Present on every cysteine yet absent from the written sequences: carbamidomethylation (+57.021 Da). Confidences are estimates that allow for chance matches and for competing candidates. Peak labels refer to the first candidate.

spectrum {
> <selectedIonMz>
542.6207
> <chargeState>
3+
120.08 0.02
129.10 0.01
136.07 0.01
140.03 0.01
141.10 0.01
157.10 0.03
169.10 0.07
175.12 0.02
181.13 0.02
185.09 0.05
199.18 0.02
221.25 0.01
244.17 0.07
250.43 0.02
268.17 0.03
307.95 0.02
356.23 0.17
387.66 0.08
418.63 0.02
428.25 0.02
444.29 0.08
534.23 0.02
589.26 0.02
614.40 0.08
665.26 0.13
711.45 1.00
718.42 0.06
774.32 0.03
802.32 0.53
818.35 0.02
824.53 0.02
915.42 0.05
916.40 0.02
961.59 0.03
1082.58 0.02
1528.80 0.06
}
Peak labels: 175.12 = y1 +R | 444.29 = y4 +VLG | 614.40 = y6 +AV | 711.45 = y7 +P | 356.23 = y7^2 | 824.53 = y8 +I | 961.59 = y9 +H | 1528.80 = y14 | 185.09 = b2 +PS | 534.23 = b5 +YGE | 665.26 = b6 +M | 802.32 = b7 +H | 157.10 = a2 | 774.32 = a7 | 141.10 = internal-PA-28 | 169.10 = internal-PA | 268.17 = internal-PAV | 136.07 = immonium Y
Best candidate: PSYGEMHIPAVVLGR
Confidence in the match: high
PTMs: none
Chemical formula: C73H116N20O20S
Calculated monoisotopic mass: 1624.8395 Da
Precursor mass error: +0.4 ppm
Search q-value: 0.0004
Precursor neutral mass: 1624.840 Da

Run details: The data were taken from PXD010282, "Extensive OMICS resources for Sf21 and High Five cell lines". The study covers Spodoptera frugiperda and Trichoplusia ni. Cleaved with trypsin. Note that fragments of known charge are reported as if singly charged.